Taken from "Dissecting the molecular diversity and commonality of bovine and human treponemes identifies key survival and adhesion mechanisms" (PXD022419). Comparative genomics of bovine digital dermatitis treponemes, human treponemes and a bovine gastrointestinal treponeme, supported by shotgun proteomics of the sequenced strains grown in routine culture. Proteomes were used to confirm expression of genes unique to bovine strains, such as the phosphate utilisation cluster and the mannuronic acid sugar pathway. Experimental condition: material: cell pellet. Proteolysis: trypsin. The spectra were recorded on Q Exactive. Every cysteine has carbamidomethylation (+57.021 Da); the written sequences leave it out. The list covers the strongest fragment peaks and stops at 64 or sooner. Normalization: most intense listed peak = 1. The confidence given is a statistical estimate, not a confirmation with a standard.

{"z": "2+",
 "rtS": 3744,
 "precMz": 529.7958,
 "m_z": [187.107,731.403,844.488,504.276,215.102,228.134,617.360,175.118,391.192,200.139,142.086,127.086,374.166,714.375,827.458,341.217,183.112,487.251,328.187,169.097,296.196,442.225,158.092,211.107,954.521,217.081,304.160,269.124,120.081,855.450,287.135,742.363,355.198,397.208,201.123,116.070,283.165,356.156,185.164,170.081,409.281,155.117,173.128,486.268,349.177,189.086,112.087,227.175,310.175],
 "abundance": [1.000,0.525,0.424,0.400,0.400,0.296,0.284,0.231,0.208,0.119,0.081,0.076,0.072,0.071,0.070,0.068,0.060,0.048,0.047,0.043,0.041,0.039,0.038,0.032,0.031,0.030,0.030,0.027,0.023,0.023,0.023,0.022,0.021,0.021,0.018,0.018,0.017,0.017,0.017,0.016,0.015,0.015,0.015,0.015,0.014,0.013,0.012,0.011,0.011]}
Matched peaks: 187.11 -> a2+, 731.40 -> y6+, 844.49 -> y7+, 504.28 -> y4+, 215.10 -> b2+, 228.13 -> int(LN), 617.36 -> y5+, 175.12 -> y1+, 391.19 -> y3+, 200.14 -> int(LN-CO), 374.17 -> y3-NH3+, 714.38 -> y6-NH3+, 827.46 -> y7-NH3+, 341.22 -> int(LNI), 183.11 -> int(LS-H2O), 487.25 -> y4-NH3+, 328.19 -> b3+, 442.23 -> b4+, 158.09 -> y1-NH3+, 217.08 -> int(SE), 304.16 -> y2+, 287.14 -> y2-NH3+, 201.12 -> int(LS), 173.13 -> int(LS-CO), 486.27 -> y4-H2O+, 189.09 -> int(SE-CO), 112.09 -> immonium R-NH3, 227.18 -> int(IL), 310.18 -> b3-H2O+
Putative peptide: DVLNILSER
Estimated probability: 0.99
Mods: none
Theoretical neutral mass: 1057.5768 Da
Matched intensity: 89%
Cleavages seen: 7 of 8
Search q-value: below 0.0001
Measured neutral mass: 1057.577 Da